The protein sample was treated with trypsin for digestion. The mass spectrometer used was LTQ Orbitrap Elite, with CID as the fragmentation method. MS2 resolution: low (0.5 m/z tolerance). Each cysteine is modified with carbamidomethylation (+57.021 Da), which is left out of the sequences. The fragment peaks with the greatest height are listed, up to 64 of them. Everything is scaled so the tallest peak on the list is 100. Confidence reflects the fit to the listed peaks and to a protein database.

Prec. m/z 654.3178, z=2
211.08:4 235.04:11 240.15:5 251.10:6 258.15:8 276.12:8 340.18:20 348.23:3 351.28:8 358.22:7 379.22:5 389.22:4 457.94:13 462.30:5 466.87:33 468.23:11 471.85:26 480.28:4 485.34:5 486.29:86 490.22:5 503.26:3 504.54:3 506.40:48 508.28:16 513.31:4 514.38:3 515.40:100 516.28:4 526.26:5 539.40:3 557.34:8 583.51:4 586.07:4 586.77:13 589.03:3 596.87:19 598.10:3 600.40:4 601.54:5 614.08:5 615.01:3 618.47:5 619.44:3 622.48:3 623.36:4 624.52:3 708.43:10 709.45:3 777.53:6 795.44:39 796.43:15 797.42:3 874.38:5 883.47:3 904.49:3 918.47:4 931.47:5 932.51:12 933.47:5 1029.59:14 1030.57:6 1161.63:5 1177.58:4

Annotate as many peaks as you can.
276.12 = y2 | 389.22 = y3 | 490.22 = y4 | 708.43 = y6 | 795.44 = y7 | 932.51 = y8 | 466.87 = y8++ | 1029.59 = y9 | 515.40 = y9++ | 596.87 = y10++ | 513.31 = b4 | 600.40 = b5 | 1161.63 = b10 | 258.15 = y2-H2O | 777.53 = y7-H2O | 457.94 = y8-H2O++ | 506.40 = y9-H2O++ | 358.22 = b3-H2O | 251.10 = a2 | 348.23 = a3 | 709.45 = y6 isotope | 796.43 = y7 isotope | 933.47 = y8 isotope | 1030.57 = y9 isotope

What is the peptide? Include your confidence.
DYPHSAFTLEK
Probability: 99%

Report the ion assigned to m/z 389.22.
The peak at m/z 389.22 is y3: the last 3 residues (LEK), charge 1+.

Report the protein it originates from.
NGFI-A-binding protein 1 (NAB1, Q13506), residues 466 to 476.

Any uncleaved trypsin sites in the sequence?
Missed cleavages: none.